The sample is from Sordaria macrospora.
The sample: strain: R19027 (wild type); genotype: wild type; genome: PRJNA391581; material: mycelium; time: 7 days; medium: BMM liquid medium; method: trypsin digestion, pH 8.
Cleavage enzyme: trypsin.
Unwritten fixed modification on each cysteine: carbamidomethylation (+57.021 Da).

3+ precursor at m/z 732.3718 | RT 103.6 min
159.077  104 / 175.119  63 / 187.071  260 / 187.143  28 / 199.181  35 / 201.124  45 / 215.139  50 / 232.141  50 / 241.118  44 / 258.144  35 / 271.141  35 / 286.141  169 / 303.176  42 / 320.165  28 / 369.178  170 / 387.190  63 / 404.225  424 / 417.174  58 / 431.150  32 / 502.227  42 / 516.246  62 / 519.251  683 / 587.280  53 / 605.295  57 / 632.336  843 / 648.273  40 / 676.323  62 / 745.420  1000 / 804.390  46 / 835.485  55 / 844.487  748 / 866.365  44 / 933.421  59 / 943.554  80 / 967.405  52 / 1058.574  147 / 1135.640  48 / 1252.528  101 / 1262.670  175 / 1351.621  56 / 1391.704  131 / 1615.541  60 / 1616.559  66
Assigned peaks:
175.119  y1 +R
232.141  y2 +G
303.176  y3 +A
404.225  y4 +T
519.251  y5 +D
632.336  y6 +I
745.420  y7 +L
844.487  y8 +V
943.554  y9 +V
1058.574  y10 +D
1262.670  y12 +GF
1391.704  y13 +E
187.071  b2 +DA
286.141  b3 +V
387.190  b4 +T
605.295  b6 +FA
676.323  b7 +A
804.390  b8 +Q
933.421  b9 +E
1252.528  b12 +GFD
1351.621  b13 +V
502.227  y5-17
369.178  b4-18
516.246  b5-18
587.280  b6-18
159.077  a2
258.144  a3
201.124  internal-VT
271.141  internal-AAQ
ID: DAVTFAAQEGFDVVLIDTAGR (near certain, 99%)
Formula: C97H151N25O33 | Protein match: Signal recognition particle receptor subunit alpha homolog (SMACR_01309, A0A8S8ZUT1) | Position in protein: 528-548 | Taxon: Sordaria macrospora | Measured neutral mass: 2194.094 Da | Order not shown by the fragments: D1-A2, F5-A6, G10-F11